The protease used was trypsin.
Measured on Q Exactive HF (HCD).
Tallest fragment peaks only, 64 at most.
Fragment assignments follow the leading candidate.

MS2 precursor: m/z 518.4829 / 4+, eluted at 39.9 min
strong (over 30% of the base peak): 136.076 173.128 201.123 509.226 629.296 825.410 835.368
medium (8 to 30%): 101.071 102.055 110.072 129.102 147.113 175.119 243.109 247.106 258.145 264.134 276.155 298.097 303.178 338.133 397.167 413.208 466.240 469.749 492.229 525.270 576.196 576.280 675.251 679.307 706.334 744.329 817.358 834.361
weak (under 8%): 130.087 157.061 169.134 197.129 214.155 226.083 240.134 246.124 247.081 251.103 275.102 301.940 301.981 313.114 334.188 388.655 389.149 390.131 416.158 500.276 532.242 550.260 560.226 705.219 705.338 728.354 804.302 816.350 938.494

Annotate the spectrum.
101.07  imm. Q
102.06  imm. E
110.07  imm. H
129.10  y1-H2O
130.09  y1-NH3
136.08  imm. Y
147.11  y1
258.15  y2-H2O
276.16  y2
334.19  int(PVH)
338.13  b5²⁺
397.17  b3
413.21  y7²⁺
416.16  int(HYD)
469.75  y8²⁺
492.23  y4
525.27  y9-NH3²⁺
550.26  int(PVHSE)
560.23  b4
629.30  y5
675.25  b5
679.31  int(PVHSEE)
728.35  y6
804.30  b6
825.41  y7
938.49  y8

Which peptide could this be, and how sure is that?
VC(cam)HYDESNQLPVHSEEK
ID confidence: high, 99%
Alternatives: none

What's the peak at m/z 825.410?
It is y7 at m/z 825.410: the last 7 residues (PVHSEEK), charge 1+.